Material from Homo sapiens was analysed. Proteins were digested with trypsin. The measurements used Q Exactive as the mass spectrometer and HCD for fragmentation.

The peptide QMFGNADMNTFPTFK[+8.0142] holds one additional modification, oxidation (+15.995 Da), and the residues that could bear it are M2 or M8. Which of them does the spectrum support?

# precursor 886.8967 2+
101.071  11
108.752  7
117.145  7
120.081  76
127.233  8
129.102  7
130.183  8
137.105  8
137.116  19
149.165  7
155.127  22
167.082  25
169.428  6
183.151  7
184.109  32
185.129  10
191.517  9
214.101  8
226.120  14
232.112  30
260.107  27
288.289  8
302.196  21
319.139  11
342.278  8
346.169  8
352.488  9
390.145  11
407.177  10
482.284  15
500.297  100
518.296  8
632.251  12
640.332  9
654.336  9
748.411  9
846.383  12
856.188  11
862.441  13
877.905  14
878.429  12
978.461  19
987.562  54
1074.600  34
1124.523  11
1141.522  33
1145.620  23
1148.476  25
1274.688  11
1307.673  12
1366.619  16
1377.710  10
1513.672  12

Agreement with b2 at 260.107, y12 at 1366.619 and y13 at 1513.672 is found for M8 but not for M2. The site is M8, and the peptide is written QMFGNADM[+15.9949]NTFPTFK[+8.0142].

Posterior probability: 0.99
Annotated peaks: 500.297 = y4 | 120.081 = immonium F | 232.112 = a2 | 260.107 = b2 | 155.127 = y1 | 302.196 = y2 | 137.116 = y1-H2O | 1366.619 = y12 | 482.284 = y4-H2O | 632.251 = b6-NH3 | 1513.672 = y13 | 319.139 = int FGN | 1124.523 = y9 | 101.071 = a1 | 390.145 = b3-NH3 | 407.177 = b3 | 748.411 = y6